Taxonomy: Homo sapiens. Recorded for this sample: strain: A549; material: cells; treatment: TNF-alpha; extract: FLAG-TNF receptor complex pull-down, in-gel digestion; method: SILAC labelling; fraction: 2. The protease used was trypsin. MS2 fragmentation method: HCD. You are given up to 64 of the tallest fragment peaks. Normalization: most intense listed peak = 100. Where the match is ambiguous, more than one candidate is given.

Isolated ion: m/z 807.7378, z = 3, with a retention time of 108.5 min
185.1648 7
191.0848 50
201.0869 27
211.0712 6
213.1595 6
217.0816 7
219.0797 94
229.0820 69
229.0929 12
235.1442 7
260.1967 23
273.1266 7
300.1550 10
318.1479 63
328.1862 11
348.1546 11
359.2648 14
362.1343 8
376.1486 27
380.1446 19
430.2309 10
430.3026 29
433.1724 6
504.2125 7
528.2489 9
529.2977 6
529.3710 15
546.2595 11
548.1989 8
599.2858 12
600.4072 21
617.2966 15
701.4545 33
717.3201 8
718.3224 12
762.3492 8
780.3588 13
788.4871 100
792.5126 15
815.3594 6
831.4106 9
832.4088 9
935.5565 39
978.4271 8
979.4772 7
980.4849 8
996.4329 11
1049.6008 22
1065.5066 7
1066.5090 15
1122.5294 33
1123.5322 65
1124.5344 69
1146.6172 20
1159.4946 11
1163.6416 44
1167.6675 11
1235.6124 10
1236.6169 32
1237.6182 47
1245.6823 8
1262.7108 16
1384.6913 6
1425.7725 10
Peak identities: int(VL-CO) 185.1648 | a2+ 191.0848 | int(VL) 213.1595 | int(SE) 217.0816 | b2+ 219.0797 | int(NN) 229.0929 | y2+ 260.1967 | int(LDA) 300.1550 | b3+ 318.1479 | int(VLD) 328.1862 | y3+ 359.2648 | int(YSE-H2O) 362.1343 | int(YSE) 380.1446 | y4+ 430.3026 | b5-H2O+ 528.2489 | y5+ 529.3710 | b5+ 546.2595 | b6-H2O+ 599.2858 | y6+ 600.4072 | b6+ 617.2966 | y7+ 701.4545 | b7-H2O+ 762.3492 | b7+ 780.3588 | y8+ 788.4871 | y9+ 935.5565 | b9-H2O+ 978.4271 | b9+ 996.4329 | y10+ 1049.6008 | y11-NH3+ 1146.6172 | b10+ 1159.4946 | y11+ 1163.6416 | y12-NH3+ 1245.6823 | y12+ 1262.7108 | y13+ 1425.7725
Plausible peptides:
1. SMVLDAYSEYVNNFSTAVAVLK (confidence 0.99)
Formula: C109H169N25O35S; Monoisotopic mass: 2420.1934 Da; Intensity explained: 58%; Backbone bonds with an ion: 17 of 21; Protein's organism: Homo sapiens